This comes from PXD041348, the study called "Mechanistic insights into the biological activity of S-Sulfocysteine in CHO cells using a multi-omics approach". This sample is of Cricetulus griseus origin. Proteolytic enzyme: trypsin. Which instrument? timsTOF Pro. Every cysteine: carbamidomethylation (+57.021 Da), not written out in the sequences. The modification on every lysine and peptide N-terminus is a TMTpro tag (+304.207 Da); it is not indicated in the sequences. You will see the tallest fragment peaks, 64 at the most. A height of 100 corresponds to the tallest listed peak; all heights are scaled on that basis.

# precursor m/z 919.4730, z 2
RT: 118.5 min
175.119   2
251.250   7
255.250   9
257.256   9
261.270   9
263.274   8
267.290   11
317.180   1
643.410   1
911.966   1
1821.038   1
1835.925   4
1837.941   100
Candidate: PQIGSMEWSETLR
Reliability: low, 60%
Precursor neutral mass: 1836.931 Da
What each peak is: [(175.119, "y1"), (643.410, "b3"), (1837.941, "precursor")]